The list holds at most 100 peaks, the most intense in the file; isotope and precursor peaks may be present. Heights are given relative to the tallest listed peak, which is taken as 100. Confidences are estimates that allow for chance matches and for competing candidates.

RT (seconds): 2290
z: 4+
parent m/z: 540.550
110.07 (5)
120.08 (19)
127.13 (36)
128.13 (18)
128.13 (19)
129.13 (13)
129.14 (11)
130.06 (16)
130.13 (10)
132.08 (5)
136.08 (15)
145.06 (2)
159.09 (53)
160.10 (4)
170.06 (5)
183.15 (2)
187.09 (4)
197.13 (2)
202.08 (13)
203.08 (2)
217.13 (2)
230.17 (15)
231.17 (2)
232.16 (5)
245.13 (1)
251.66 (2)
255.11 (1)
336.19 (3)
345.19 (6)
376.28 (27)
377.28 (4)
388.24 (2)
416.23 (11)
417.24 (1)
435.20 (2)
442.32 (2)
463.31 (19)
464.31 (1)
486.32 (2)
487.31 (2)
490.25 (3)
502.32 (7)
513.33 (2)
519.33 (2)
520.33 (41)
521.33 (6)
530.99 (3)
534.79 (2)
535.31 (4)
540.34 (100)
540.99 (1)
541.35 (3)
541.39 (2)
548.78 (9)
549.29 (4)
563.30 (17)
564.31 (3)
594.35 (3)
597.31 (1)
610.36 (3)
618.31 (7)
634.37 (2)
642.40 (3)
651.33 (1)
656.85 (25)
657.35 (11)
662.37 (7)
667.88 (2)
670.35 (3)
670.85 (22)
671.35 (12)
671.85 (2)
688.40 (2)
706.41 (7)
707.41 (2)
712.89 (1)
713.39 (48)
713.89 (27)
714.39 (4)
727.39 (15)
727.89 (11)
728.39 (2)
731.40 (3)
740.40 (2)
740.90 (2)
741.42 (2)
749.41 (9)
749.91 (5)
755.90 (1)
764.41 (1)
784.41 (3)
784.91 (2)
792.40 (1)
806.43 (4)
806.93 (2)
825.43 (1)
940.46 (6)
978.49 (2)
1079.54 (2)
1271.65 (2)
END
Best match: (tmt)-GEFVYDRPFLWGSK(tmt), 0.99
Chemical formula: C98[13C]8H153N21[15N]2O25
Share of listed intensity explained: 60%
Backbone bonds with an ion: 12 of 13
Fragment annotation:
- 159.09: immonium W
- 520.33: y3
- 127.13: reporter
- 376.28: y1
- 670.85: b9^2+
- 463.31: y2
- 120.08: immonium F
- 128.13: reporter
- 128.13: reporter
- 563.30: b3
- 136.08: immonium Y
- 727.39: b10^2+
- 230.17: cleaved tag
- 129.13: reporter
- 671.35: b9^2+ 13C
- 416.23: b2
- 727.89: b10^2+ 13C
- 129.14: reporter
- 130.13: reporter
- 749.41: y10^2+
- 548.78: b7^2+
- 502.32: y3-H2O
- 662.37: b4
- 706.41: y4
- 940.46: b6
- 521.33: y3 13C
- 345.19: y4-NH3^2+
- 749.91: y10^2+ 13C
- 232.16: y2^2+
- 549.29: b7^2+ 13C
- 160.10: immonium W 13C
- 535.31: a3
- 377.28: y1 13C
- 564.31: b3 13C
- 610.36: y8^2+
- 688.40: y4-H2O
- 1079.54: b7-NH3
- 740.40: y10-H2O^2+
- 251.66: y3-H2O^2+
- 707.41: y4 13C
- 740.90: y10-H2O^2+ 13C
- 667.88: y9^2+
- 634.37: a4
- 671.85: b9^2+ 13C2
- 388.24: a2
- 231.17: cleaved tag 13C
- 217.13: int(PF-CO)
- 145.06: int(GS)
- 435.20: int(YDR)
- 728.39: b10^2+ 13C2
- 245.13: int(PF)
- 825.43: b5
- 597.31: b8^2+
- 417.24: b2 13C
- 464.31: y2 13C

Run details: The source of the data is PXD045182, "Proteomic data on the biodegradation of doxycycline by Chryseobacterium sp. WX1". Sample from Chryseobacterium sp. P567. The protease used was trypsin. Recorded with HCD fragmentation (instrument: Orbitrap Exploris 480).